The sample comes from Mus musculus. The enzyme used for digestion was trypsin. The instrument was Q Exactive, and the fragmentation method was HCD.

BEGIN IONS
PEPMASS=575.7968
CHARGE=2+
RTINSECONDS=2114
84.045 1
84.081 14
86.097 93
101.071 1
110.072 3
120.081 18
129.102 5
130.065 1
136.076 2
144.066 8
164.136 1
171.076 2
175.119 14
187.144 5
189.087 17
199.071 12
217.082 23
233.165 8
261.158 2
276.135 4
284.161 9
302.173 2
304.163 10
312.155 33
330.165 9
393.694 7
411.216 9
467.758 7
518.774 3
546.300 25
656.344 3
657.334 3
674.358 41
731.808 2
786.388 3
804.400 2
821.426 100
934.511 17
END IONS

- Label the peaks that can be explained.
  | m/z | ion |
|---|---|
| 175.119 | y1 +R |
| 304.163 | y2 +E |
| 546.300 | y3 +K[GG] |
| 674.358 | y4 +Q |
| 821.426 | y5 +F |
| 411.216 | y5(2+) |
| 934.511 | y6 +I |
| 467.758 | y6(2+) |
| 217.082 | b2 +DT |
| 330.165 | b3 +I |
| 656.344 | y4-H2O |
| 657.334 | y4-NH3 |
| 804.400 | y5-NH3 |
| 199.071 | b2-H2O |
| 312.155 | b3-H2O |
| 189.087 | a2 |
| 302.173 | a3 |
| 233.165 | internal-IF-CO |
| 261.158 | internal-IF |
| 276.135 | internal-FQ |
| 84.045 | immonium E-H2O |
| 86.097 | immonium L/I |
| 101.071 | immonium Q |
| 120.081 | immonium F |

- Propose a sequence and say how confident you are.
  DTIFQK[GG]ER
ID confidence: 99%

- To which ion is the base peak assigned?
  The ion at m/z 821.426 is y5, corresponding to the last 5 residues (FQKER), charge 1+.